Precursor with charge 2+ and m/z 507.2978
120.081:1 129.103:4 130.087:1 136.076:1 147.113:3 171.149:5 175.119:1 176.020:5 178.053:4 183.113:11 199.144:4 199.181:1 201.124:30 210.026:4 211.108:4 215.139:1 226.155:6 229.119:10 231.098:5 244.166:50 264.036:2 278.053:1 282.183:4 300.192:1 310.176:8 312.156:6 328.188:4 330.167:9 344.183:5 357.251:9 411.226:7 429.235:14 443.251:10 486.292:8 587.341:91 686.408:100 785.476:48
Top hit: EVVVTEIPK, confident, 99%
Chemical formula: C46H80N10O15
Calculated monoisotopic mass: 1012.5805 Da
Precursor error: +0.6 ppm
Bond coverage: 7 of 8
Organism: Homo sapiens
Measured neutral mass: 1012.581 Da
Termini: one end was not made by the enzyme
Order taken from the database: E1-V2
Identified fragments: y1 = 147.113, y2 = 244.166, y3 = 357.251, y4 = 486.292, y5 = 587.341, y6 = 686.408, y7 = 785.476, b2 = 229.119, b3 = 328.188, y1-H2O = 129.103, y1-NH3 = 130.087, y2-H2O = 226.155, b2-H2O = 211.108, b3-H2O = 310.176, a2 = 201.124, a3 = 300.192, VV-CO internal = 171.149, VV internal = 199.144, TE internal = 231.098, VTE-H2O internal = 312.156, VTE internal = 330.167, TEI internal = 344.183, VVTE internal = 429.235, VTEI internal = 443.251

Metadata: Source species: Homo sapiens. Proteolytic enzyme: trypsin. Acquisition instrument: Q Exactive.